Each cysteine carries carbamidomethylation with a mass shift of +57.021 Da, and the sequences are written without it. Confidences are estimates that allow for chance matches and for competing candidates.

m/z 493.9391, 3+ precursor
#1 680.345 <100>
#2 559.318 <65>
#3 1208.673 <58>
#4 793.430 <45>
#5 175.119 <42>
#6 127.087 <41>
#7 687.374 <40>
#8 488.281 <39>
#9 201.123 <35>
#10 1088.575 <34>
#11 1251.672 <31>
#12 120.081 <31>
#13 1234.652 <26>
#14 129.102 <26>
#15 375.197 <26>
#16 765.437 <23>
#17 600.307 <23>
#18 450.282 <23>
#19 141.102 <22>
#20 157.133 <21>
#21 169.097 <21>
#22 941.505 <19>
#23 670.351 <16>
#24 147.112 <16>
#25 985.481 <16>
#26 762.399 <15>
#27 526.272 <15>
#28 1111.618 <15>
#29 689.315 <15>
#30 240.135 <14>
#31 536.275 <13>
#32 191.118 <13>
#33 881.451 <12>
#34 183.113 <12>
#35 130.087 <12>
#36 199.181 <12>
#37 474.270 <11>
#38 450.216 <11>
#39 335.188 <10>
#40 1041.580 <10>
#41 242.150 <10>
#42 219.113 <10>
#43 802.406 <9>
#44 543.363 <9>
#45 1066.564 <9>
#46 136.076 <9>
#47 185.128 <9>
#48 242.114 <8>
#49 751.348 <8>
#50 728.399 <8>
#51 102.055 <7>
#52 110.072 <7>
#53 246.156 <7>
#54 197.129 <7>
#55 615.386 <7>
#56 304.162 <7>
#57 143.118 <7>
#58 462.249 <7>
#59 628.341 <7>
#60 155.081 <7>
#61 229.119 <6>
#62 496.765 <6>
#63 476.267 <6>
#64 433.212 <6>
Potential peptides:
* RPQGSPGLQALAER | 99%
Monoisotopic mass: 1478.7954 Da
Precursor error: +0.1 ppm
Matched intensity: 40%
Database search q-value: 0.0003
Neutral mass: 1478.795 Da
Stretches of unproven order: R1-S5, P6-G7
What each peak is: 680.345 is b7, 559.318 is y5, 793.430 is b8, 175.119 is y1, 687.374 is y6, 488.281 is y4, 1088.575 is b11-17, 375.197 is y3, 765.437 is a8, 670.351 is y6-17, 526.272 is b5, 335.188 is y6-18^2+, 242.114 is int(GSP), 102.055 is immonium E, 304.162 is y2, 496.765 is b10^2+

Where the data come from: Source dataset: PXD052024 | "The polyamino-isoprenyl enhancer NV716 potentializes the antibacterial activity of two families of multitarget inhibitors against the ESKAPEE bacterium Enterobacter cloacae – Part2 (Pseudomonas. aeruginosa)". Taxon: Pseudomonas aeruginosa BWHPSA046. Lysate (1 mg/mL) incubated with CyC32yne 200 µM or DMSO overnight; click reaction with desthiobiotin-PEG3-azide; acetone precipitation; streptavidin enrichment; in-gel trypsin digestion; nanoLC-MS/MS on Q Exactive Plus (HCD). Sample conditions: strain: PAO1; material: total cell lysate; extract: streptavidin enrichment of desthiobiotin-clicked proteins. Digestion enzyme: trypsin. Tandem mass spectra were obtained on Q Exactive Plus. Fragments with a clear isotope pattern were recalculated as singly charged ions.